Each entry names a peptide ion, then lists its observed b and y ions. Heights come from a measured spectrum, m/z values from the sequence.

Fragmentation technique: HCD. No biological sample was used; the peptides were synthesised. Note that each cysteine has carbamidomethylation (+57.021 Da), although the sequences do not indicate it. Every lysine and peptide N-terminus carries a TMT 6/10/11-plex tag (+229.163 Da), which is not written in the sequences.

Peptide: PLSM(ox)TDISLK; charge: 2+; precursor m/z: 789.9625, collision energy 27
{376.28, 833} y1; {440.31, 500} b2; {489.36, 166} y2; {527.34, 333} b3; {576.39, 333} y3; {689.48, 999} y4; {804.50, 166} y5; {890.45, 333} b6

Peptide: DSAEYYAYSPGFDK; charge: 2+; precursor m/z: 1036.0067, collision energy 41
{345.20, 400} b1; {376.28, 899} y1; {432.23, 350} b2; {491.30, 150} y2; {503.27, 360} b3; {632.31, 999} b4; {638.37, 80} y3; {695.39, 80} y4
{792.45, 470} y5; {795.37, 609} b5; {879.48, 180} y6; {958.44, 330} b6; {1029.47, 280} b7; {1042.54, 60} y7; {1113.58, 40} y8; {1192.54, 40} b8

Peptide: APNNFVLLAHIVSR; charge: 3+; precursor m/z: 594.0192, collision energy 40
{175.12, 170} y1; {262.15, 50} y2; {301.21, 350} b1; {306.18, 140} y5++; {341.70, 50} y6++; {361.22, 150} y3; {398.25, 30} y7++; {454.79, 20} y8++
{474.30, 210} y4; {512.30, 310} b3; {611.36, 240} y5; {626.35, 999} b4; {682.40, 330} y6; {773.41, 380} b5; {795.48, 290} y7; {872.48, 160} b6
{908.57, 300} y8; {985.57, 70} b7; {1007.64, 80} y9; {1098.65, 10} b8

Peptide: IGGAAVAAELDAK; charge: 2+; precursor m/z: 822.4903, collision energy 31
{343.25, 410} b1; {376.28, 939} y1; {400.28, 120} b2; {447.31, 999} y2; {457.30, 130} b3; {528.33, 210} b4; {562.34, 110} y3; {599.37, 280} b5
{675.42, 140} y4; {698.44, 310} b6; {769.48, 210} b7; {804.47, 250} y5; {840.51, 70} b8; {875.50, 150} y6; {946.54, 220} y7; {969.56, 130} b9
{1045.61, 50} y8; {1116.65, 70} y9; {1197.67, 280} b11; {1268.70, 70} b12; {1301.73, 220} y12

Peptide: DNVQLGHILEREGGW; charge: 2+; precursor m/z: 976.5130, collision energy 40
{205.10, 70} y1; {262.12, 60} y2; {345.20, 939} b1; {459.24, 999} b2; {497.27, 579} b7++; {553.81, 130} b8++; {558.31, 509} b3; {604.28, 360} y5
{610.35, 80} b9++; {674.87, 40} b10++; {686.37, 759} b4; {733.33, 90} y6; {752.93, 60} b11++; {799.45, 280} b5; {817.45, 30} b12++; {846.41, 190} y7
{856.47, 619} b6; {874.47, 40} b14++; {959.49, 150} y8; {993.53, 180} b7; {1096.55, 120} y9; {1106.62, 40} b8; {1153.57, 280} y10; {1219.70, 20} b9
{1266.66, 190} y11; {1348.74, 20} b10; {1394.72, 110} y12; {1493.79, 50} y13; {1607.83, 180} y14

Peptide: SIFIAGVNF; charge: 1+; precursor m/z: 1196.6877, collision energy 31
{280.13, 30} y2; {317.20, 160} b1; {430.29, 350} b2; {507.26, 10} y5; {577.35, 999} b3; {690.44, 819} b4; {761.48, 619} b5; {818.50, 709} b6
{917.57, 410} b7; {1031.61, 190} b8

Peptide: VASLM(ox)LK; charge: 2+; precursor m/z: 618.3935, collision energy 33
{329.24, 999} b1; {376.28, 430} y1; {400.28, 460} b2; {487.31, 290} b3; {489.36, 260} y2; {600.39, 300} b4; {636.40, 130} y3; {747.43, 80} b5
{749.48, 50} y4; {836.51, 100} y5; {860.51, 50} b6; {907.55, 220} y6

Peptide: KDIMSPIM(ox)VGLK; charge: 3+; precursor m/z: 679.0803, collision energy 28
{351.73, 523} b2++; {376.28, 380} y1; {396.75, 119} y5++; {408.27, 190} b3++; {473.79, 309} b4++; {489.36, 214} y2; {501.81, 452} y7++; {517.31, 571} b5++
{545.33, 166} y8++; {546.38, 880} y3; {565.84, 95} b6++; {622.38, 951} b7++; {645.45, 547} y4; {695.90, 999} b8++; {702.46, 24} b2; {745.43, 452} b9++
{773.94, 190} b10++; {792.49, 238} y5; {815.54, 24} b3; {830.48, 95} b11++; {905.57, 48} y6; {946.58, 95} b4; {1002.62, 119} y7; {1033.61, 190} b5
{1089.65, 48} y8; {1220.69, 24} y9; {1243.75, 48} b7; {1333.78, 24} y10

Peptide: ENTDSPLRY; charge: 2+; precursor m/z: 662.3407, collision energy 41
{182.08, 20} y1; {338.18, 50} y2; {359.21, 190} b1; {451.27, 10} y3; {473.26, 120} b2; {548.32, 100} y4; {571.80, 50} b8++; {574.30, 120} b3
{635.35, 779} y5; {689.33, 999} b4; {750.38, 40} y6; {776.36, 549} b5; {851.43, 30} y7; {873.42, 40} b6; {965.47, 100} y8; {986.50, 90} b7

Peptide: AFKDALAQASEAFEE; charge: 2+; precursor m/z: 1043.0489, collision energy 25
{301.21, 40} b1; {424.17, 60} y3; {448.28, 20} b2; {495.21, 30} y4; {588.36, 40} b7++; {624.25, 20} y5; {652.39, 160} b8++; {687.91, 230} b9++
{711.28, 40} y6; {731.43, 160} b10++; {782.32, 30} y7; {795.95, 569} b11++; {805.53, 30} b3; {831.47, 999} b12++; {905.00, 699} b13++; {910.38, 40} y8
{920.56, 190} b4; {969.52, 809} b14++; {981.42, 40} y9; {991.60, 30} b5; {1104.68, 70} b6; {1165.54, 30} y11; {1175.72, 60} b7; {1303.78, 40} b8
{1374.81, 40} b9; {1461.85, 10} b10; {1590.89, 10} b11; {1661.93, 10} b12